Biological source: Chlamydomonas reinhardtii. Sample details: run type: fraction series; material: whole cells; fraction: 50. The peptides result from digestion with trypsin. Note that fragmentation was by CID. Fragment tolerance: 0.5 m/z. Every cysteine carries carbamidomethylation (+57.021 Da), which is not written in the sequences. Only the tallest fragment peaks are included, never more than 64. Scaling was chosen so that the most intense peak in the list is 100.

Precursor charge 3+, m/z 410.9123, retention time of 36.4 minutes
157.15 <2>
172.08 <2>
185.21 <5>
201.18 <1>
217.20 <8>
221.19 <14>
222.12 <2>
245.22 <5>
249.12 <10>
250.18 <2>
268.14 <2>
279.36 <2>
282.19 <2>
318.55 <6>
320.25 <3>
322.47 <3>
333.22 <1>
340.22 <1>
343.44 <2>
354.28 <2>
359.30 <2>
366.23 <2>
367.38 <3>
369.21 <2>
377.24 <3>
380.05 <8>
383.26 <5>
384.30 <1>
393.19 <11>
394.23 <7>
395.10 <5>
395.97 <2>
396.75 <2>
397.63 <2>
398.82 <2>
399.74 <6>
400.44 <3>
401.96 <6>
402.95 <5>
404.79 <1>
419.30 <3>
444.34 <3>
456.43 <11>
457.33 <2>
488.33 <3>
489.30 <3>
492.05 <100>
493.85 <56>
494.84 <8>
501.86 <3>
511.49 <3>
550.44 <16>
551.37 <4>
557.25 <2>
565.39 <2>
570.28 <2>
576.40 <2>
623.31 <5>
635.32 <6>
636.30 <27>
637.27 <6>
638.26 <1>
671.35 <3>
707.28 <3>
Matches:
- TFALIKPDAVR [90%]
Modified residues: none | Chemical formula: C57H95N15O15 | Calculated mass: 1229.7132 Da | Intensity explained: 37% | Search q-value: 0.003 | Protein: Nucleoside diphosphate kinase 6 (CHLRE_16g654300v5, Q69B19) | Taxon: Chlamydomonas reinhardtii | Observed mass: 1229.715 Da | Order not shown by the fragments: I5-R11
Peak identities: y1-H2O 157.15 | b4^2 217.20 | a2 221.19 | b2 249.12 | b3 320.25 | y7^2 399.74 | y8^2 456.43 | y9^2 492.05 | y10^2 565.39